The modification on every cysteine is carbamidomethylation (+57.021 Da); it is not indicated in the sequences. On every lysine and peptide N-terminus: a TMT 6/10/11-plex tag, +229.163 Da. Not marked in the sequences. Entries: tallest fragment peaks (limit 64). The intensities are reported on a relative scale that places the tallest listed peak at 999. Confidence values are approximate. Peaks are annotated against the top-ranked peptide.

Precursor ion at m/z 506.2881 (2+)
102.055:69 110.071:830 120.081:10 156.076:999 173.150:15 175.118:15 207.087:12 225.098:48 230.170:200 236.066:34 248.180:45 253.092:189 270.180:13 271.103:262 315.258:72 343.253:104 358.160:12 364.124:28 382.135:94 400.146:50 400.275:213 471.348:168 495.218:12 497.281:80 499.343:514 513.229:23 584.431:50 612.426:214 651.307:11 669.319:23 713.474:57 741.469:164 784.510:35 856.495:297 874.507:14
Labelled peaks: y1 = 156.08 | Imm-H = 110.07 | b3 = 499.34 | b6 = 856.50 | y2 = 271.10 | b4 = 612.43 | b2 = 400.28 | tag ion = 230.17 | y2-H2O = 253.09 | a3 = 471.35 | b5 = 741.47 | b1 = 343.25 | y3-H2O = 382.14 | prec-H2O²⁺ = 497.28 | a1 = 315.26 | Imm-E = 102.06 | a5 = 713.47 | a4 = 584.43 | y3 = 400.15 | y6 = 669.32 | y4 = 513.23 | int GVI = 270.18 | int IED = 358.16 | y4-H2O = 495.22 | y6-H2O = 651.31
Plausible peptides:
#1 LGVIEDH, 99%
Modifications: only the fixed ones
Molecular formula: C42[13C]4H75N10[15N]O14
Explained intensity: 95%
Bonds covered: 6 of 6
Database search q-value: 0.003
Taxon: Nematostella vectensis
Precursor neutral mass: 1010.562 Da
Termini: one end was not made by the enzyme
Residues whose order the peaks leave open: none

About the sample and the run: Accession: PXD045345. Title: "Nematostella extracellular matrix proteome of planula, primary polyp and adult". The sample analysed here came from Nematostella vectensis. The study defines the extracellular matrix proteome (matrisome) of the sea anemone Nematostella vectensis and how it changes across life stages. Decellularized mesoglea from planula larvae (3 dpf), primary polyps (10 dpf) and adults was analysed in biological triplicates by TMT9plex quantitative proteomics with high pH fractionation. Conditions of this sample: material: decellularized mesoglea (extracellular matrix). Proteolytic enzyme: trypsin. Mass spectrometer used: Q Exactive.